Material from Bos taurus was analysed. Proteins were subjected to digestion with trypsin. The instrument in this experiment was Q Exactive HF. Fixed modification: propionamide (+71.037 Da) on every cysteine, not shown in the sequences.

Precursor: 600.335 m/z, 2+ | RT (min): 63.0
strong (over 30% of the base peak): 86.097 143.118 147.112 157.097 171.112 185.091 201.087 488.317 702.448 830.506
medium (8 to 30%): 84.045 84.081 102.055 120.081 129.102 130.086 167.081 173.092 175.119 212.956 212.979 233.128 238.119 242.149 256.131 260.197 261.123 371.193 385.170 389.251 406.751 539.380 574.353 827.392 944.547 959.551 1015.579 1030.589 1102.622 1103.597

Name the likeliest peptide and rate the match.
- PSAEQLSNLIK (0.99)

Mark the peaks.
147.112 = y1; 260.197 = y2; 574.353 = y5; 944.547 = y8; 1015.579 = y9; 1102.622 = y10; 185.091 = b2; 256.131 = b3; 385.170 = b4; 827.392 = b8; 129.102 = y1-18; 130.086 = y1-17; 167.081 = b2-18; 238.119 = b3-18; 157.097 = a2; 371.193 = int(EQL); 84.045 = immonium E-18; 84.081 = immonium K-17; 86.097 = immonium L/I; 102.055 = immonium E

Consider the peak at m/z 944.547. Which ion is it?
At m/z 944.547 the ion is y8, which denotes the last 8 residues (EQLSNLIK), charge 1+.

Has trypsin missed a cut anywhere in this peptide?
Zero.